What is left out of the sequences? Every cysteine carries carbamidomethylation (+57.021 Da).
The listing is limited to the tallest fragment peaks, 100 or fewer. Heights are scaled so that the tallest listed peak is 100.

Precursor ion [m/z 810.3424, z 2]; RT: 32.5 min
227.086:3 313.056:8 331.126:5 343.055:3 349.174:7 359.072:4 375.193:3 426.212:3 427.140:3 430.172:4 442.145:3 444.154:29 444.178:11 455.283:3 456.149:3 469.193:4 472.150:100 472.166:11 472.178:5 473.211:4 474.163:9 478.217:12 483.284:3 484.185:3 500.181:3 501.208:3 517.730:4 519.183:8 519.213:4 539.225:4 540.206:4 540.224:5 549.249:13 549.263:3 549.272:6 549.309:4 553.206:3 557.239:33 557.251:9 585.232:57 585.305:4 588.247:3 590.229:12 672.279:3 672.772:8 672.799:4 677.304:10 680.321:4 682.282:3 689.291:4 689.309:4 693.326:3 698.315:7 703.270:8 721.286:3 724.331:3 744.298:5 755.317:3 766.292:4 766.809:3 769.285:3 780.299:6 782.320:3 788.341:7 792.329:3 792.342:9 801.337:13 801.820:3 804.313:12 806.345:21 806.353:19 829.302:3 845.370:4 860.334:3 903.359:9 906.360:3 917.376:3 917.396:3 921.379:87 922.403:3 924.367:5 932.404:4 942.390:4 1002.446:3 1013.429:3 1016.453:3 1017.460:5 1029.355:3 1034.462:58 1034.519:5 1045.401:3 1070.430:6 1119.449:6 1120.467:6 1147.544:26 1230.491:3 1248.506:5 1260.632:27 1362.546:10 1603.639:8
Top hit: AWNESDLDVAY[Phospho]EK
Certainty: 90%
Alternatives: none
Chemical formula: C68H99N16O28P
Calculated monoisotopic mass: 1618.6552 Da
Bonds covered: 9 of 12
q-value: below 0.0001
Source protein: RelA-associated inhibitor (PPP1R13L, Q8WUF5)
Species: Homo sapiens
Precursor neutral mass: 1618.670 Da
Stretches of unproven order: A1-W2, Y11-K13
Fragment annotation: [(801.337, "parent-H2O^2"), (804.313, "y6"), (590.229, "y4"), (1362.546, "y11"), (519.183, "y3"), (672.772, "y11-H2O^2"), (703.270, "b6"), (1119.449, "y9"), (1248.506, "y10"), (689.291, "y5"), (766.292, "y12-NH3^2"), (473.211, "a4"), (801.820, "parent-NH3^2"), (501.208, "b4"), (588.247, "b5"), (1013.429, "b9-NH3"), (484.185, "b4-NH3"), (917.396, "y7"), (1230.491, "y10-H2O")]

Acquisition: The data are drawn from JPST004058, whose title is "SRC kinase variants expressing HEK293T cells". The biological material was derived from Homo sapiens. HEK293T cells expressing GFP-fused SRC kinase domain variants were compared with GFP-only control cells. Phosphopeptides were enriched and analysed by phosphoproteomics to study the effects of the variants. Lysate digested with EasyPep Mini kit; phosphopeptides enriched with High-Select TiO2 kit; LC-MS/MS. Experimental condition: strain: HEK293T; material: cell lysate; extract: TiO2 phosphopeptide enrichment. The digestion used trypsin.